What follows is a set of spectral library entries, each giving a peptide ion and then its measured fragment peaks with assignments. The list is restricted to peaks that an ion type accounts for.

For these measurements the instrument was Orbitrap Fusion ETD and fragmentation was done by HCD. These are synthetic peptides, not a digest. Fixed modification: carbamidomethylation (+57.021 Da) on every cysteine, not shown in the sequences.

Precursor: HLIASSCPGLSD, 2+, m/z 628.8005
(110.0710, 983) <imm H>
(134.0438, 1037) <y1>
(155.0811, 2954) <PG internal>
(201.1222, 974) <LS internal>
(221.0761, 9999) <y2>
(223.1539, 1034) <a2>
(251.1498, 3730) <b2>
(268.1647, 1433) <PGL internal>
(355.1955, 1445) <PGLS internal>
(364.2342, 1171) <b3>
(376.1813, 1328) <b7-H2O++>
(462.2225, 3391) <b9++>
(470.2253, 1398) <y5-H2O>
(488.2350, 9291) <y5>
(518.7610, 1128) <b10++>
(522.3055, 1224) <b5>
(609.3325, 1031) <b6>
(741.3739, 1127) <a7>
(751.3533, 4536) <b7-H2O>
(769.3650, 8144) <b7>
(923.4409, 9613) <b9>
(1008.5295, 1090) <a10>
(1036.5262, 3606) <b10>
P(correct): 99%